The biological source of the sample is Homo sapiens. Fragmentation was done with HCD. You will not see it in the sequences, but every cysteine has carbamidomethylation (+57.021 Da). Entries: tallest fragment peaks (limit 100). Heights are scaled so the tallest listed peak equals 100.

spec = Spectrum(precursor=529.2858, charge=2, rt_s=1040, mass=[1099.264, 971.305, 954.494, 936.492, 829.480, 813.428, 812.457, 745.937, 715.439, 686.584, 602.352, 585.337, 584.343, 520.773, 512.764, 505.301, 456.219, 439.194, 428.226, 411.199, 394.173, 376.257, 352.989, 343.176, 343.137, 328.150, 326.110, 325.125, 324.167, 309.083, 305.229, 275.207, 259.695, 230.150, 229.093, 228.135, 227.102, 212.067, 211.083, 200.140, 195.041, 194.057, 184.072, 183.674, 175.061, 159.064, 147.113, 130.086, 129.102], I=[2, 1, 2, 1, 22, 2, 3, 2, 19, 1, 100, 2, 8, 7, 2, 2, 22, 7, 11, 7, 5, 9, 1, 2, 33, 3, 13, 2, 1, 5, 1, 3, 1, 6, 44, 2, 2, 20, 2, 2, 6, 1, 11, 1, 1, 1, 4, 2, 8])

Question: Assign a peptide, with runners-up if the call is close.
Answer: NNNIPETKK
Posterior probability: 99%

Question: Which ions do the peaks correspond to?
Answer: 129.102 = y1-H2O, 130.086 = y1-NH3, 147.113 = y1, 200.140 = int NI-CO, 211.083 = b2-H2O, 212.067 = b2-NH3, 227.102 = int PE, 228.135 = int NI, 229.093 = b2, 230.150 = int TK, 275.207 = y2, 325.125 = b3-H2O, 326.110 = b3-NH3, 328.150 = int PET, 343.137 = b3, 376.257 = y3, 428.226 = a4, 439.194 = b4-NH3, 456.219 = b4, 505.301 = y4, 520.773 = precursor-NH3²⁺, 584.343 = y5-H2O, 602.352 = y5, 715.439 = y6, 812.457 = y7-NH3, 829.480 = y7

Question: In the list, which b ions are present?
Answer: b2, b3 and b4.